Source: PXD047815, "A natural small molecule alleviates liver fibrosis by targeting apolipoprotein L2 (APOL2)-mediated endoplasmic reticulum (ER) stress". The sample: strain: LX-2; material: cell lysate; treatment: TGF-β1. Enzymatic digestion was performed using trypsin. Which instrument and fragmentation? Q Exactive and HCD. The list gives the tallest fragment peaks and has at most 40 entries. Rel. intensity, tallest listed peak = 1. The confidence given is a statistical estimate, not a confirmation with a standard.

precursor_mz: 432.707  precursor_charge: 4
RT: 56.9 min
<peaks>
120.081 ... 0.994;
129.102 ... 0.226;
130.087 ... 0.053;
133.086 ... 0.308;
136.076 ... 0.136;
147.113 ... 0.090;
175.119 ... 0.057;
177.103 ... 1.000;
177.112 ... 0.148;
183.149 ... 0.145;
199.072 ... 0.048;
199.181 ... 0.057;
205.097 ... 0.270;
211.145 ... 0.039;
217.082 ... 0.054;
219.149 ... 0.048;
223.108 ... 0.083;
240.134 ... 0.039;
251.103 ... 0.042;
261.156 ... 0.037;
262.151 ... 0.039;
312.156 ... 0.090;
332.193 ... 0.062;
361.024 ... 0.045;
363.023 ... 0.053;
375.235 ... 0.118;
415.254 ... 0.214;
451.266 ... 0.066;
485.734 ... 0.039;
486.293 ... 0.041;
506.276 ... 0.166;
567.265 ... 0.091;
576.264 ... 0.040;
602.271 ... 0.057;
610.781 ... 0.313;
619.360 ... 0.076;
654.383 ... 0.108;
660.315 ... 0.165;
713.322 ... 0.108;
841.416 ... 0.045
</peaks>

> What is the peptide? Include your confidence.
GFGFVSYEKHEDANK 99%

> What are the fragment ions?
- 147.11: y1
- 261.16: y2
- 332.19: y3
- 576.26: y5
- 713.32: y6
- 841.42: y7
- 485.73: y8(2+)
- 567.27: y9(2+)
- 610.78: y10(2+)
- 660.32: y11(2+)
- 205.10: b2
- 129.10: y1-H2O
- 130.09: y1-NH3
- 602.27: y10-NH3(2+)
- 177.10: a2
- 223.11: internal-SY-CO
- 251.10: internal-SY
- 120.08: immonium F
- 136.08: immonium Y

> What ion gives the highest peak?
The ion a2 gives the peak at m/z 177.103; it corresponds to the first 2 residues (GF), charge 1+, minus CO.

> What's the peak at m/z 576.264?
Peak at m/z 576.264, assigned y5: the last 5 residues (EDANK), charge 1+.